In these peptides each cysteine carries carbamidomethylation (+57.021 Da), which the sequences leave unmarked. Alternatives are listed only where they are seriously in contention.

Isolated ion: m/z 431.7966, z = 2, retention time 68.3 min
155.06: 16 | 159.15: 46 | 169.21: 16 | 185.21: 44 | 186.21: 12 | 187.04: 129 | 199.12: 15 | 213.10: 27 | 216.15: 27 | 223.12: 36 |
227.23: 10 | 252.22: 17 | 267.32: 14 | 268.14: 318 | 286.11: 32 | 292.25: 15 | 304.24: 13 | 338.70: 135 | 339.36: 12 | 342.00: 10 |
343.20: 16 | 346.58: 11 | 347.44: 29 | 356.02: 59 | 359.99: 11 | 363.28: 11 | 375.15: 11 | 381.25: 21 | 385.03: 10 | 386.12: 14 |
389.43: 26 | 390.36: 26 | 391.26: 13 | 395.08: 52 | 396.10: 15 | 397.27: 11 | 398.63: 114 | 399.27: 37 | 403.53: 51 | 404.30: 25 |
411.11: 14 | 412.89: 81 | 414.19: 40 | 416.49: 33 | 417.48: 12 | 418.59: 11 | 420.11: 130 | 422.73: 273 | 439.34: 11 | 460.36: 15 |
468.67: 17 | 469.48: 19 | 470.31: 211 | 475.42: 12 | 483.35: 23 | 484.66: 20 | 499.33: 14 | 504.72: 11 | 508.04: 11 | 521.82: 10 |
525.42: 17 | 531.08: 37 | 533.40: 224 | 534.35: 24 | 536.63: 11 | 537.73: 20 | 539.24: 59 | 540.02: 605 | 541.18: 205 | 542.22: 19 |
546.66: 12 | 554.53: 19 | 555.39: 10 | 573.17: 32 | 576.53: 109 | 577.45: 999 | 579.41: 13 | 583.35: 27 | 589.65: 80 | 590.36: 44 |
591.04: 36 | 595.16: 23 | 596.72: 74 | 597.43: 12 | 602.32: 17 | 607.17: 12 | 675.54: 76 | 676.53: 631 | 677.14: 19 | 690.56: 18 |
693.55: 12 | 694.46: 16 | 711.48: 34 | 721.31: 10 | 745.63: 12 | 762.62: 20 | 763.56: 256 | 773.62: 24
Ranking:
1. VSVPVIIK[+8.0142]	0.98
Formula: C35[13C]6H75N7[15N]2O10
Calculated monoisotopic mass: 861.5779 Da
Bonds covered: 5 of 7
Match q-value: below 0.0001
From protein: Isopentenyl-diphosphate delta-isomerase (fni, A6QJI7)
Location: 179-186
Observed mass: 861.579 Da
Order taken from the database: P4-V5, I7-K8
Ion assignments: 577.45 y(5)+, 676.53 y(6)+, 268.14 y(2)+, 422.73 parent-H2O++, 763.56 y(7)+, 338.70 y(6)++, 187.04 b(2)+, 159.15 a(2)+, 286.11 b(3)+, 381.25 y(3)+

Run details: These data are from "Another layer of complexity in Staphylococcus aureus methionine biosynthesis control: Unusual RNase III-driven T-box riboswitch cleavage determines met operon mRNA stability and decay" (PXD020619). Sampled organism(s): Staphylococcus aureus subsp. aureus str. Newman. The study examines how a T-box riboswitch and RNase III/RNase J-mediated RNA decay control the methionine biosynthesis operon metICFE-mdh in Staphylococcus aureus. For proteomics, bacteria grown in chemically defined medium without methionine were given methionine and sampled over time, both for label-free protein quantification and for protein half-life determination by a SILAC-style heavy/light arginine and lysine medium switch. The peptides come from proteins digested with trypsin. Fragmentation mode: CID. The fragment scans are low resolution (about ±0.5 m/z).